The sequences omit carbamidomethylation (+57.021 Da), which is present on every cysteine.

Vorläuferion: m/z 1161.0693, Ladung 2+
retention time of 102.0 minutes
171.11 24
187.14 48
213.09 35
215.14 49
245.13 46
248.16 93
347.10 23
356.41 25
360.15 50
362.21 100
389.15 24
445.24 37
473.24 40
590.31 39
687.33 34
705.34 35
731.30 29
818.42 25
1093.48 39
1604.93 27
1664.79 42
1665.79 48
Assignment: LTLGNGTPDFIVDCIDNIDTK, probability 90%
Modifications: only the fixed ones
Elemental formula: C100H161N25O36S
Monoisotopic mass: 2320.1257 Da
Precursor mass error: -0.7 ppm
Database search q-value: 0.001
Protein's organism: Saccharomyces cerevisiae
Order not fixed by the main ion series: L1-T2, L3-T7, P8-V12, D13-C14, N17-D19, T20-K21
Fragment assignments: 171.11 int LG | 187.14 a2 | 213.09 int PD | 215.14 b2 | 248.16 y2 | 360.15 int PDF | 389.15 int DCI | 473.24 int PDFI | 590.31 y5 | 687.33 y6-H2O | 705.34 y6 | 818.42 y7 | 1093.48 y9 | 1664.79 y14 | 1665.79 y14 isotope

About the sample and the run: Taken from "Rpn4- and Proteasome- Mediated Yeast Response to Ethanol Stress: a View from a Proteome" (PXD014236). The sample originates from Saccharomyces cerevisiae. Baker's yeast strains (wild type, RPN4 deletion, and reduced-proteasome PRE1 promoter mutant) were exposed briefly to ethanol. The proteomes were compared to see how the ubiquitin-proteasome system and Rpn4 shape the ethanol stress response. Recorded for this sample: medium: YPD. Proteins were proteolysed with trypsin. Recorded on Q Exactive HF.